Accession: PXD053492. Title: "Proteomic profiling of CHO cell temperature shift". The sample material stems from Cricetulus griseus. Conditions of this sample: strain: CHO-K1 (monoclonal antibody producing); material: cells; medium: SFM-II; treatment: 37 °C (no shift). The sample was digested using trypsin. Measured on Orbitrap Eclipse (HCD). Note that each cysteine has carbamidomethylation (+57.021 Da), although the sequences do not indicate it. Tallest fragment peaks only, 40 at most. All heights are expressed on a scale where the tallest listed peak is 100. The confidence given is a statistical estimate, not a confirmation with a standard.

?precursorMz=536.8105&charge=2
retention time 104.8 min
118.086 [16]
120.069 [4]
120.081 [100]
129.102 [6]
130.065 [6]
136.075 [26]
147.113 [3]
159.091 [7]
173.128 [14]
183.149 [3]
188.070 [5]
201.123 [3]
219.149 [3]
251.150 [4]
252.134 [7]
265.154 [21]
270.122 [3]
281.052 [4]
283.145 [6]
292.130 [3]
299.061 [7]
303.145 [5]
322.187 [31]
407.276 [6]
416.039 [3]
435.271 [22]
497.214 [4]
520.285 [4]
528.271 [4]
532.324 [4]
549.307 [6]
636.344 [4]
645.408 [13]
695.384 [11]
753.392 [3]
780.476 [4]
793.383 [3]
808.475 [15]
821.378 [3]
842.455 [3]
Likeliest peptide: IAHIPLYFV
Certainty: 99%
Calculated mass: 1071.6117 Da
Backbone bonds with an ion: 6 of 8
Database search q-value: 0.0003
Source protein: Aladin (Aaas, G3HV48)
Location: 479-487
Organism: Cricetulus griseus
Termini: one end was not made by the enzyme
Peak assignments:
* 120.08 = immonium F
* 322.19 = b3
* 136.08 = immonium Y
* 435.27 = b4
* 265.15 = y2
* 118.09 = y1
* 808.48 = b7
* 645.41 = b6
* 407.28 = a4
* 780.48 = a7
* 251.15 = internal-HI
* 532.32 = b5